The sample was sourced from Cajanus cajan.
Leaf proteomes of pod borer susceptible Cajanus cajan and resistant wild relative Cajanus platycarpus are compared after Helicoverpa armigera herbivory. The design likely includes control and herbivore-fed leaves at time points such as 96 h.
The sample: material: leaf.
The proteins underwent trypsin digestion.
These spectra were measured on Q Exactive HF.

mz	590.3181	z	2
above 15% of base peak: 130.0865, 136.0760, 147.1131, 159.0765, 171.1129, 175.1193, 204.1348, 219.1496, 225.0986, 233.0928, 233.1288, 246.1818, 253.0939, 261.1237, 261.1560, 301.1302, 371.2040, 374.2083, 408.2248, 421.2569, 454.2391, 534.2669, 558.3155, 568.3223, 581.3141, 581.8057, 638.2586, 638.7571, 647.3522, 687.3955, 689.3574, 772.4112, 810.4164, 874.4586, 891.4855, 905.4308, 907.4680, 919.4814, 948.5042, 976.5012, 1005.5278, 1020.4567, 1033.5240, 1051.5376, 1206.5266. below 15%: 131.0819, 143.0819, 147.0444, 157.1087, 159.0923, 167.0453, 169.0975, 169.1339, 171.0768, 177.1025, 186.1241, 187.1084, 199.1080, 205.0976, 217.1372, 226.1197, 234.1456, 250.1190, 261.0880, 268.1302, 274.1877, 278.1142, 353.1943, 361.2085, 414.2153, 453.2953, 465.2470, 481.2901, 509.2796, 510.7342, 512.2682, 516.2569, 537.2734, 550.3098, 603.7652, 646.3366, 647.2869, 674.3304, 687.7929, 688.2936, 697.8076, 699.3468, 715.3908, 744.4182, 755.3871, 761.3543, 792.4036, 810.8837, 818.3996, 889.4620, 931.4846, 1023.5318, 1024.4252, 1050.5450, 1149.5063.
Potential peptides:
1. RPAGVSFGFGGK (0.99)
Formula: C54H82N16O14; Theoretical neutral mass: 1178.6196 Da; Mass error: +1.7 ppm
Fragment annotation: y1-NH3 at 130.0865 | y1 at 147.1131 | y2-H2O at 186.1241 | y2-NH3 at 187.1084 | y2 at 204.1348 | PAG internal at 226.1197 | y3 at 261.1560 | y4 at 408.2248 | a5 at 453.2953 | y5 at 465.2470 | b5 at 481.2901 | y11^2 at 512.2682 | b6-H2O at 550.3098 | b6 at 568.3223 | prec-H2O^2 at 581.3141 | prec-NH3^2 at 581.8057 | a7 at 687.3955 | y7 at 699.3468 | b7 at 715.3908 | a8 at 744.4182 | b8-NH3 at 755.3871 | b8 at 772.4112 | a9 at 891.4855 | b9 at 919.4814 | a10 at 948.5042 | b10 at 976.5012 | a11 at 1005.5278 | y11 at 1023.5318 | b11 at 1033.5240